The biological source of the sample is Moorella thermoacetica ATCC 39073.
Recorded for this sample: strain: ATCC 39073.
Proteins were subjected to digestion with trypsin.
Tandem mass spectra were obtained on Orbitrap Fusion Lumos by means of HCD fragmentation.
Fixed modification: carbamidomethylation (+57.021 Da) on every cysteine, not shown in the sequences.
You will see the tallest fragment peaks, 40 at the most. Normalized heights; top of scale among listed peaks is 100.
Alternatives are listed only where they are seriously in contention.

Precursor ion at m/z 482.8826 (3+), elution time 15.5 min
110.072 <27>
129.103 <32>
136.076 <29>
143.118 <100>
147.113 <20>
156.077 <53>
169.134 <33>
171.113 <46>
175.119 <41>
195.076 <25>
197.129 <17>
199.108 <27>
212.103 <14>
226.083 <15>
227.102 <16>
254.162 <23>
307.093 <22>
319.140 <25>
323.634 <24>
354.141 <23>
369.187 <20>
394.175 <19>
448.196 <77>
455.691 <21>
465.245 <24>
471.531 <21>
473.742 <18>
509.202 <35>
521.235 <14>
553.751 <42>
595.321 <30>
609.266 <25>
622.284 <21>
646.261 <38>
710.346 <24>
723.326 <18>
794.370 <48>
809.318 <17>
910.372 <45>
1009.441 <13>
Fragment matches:
147.113 → y1
394.175 → y3
509.202 → y4
646.261 → y5
323.634 → y5++
809.318 → y6
910.372 → y7
455.691 → y7++
1009.441 → y8
553.751 → y9++
212.103 → b2
129.103 → y1-H2O
609.266 → y10-H2O++
195.076 → b2-NH3
110.072 → immonium H
136.076 → immonium Y
Call: NPEPVTYHDSCK
Confidence in the match: 99%
Lower-ranked matches: -
Modifications: only the fixed ones; Molecular formula: C61H91N17O22S; Precursor error: +1.0 ppm; Intensity explained: 36%; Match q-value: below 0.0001; Neutral mass: 1445.626 Da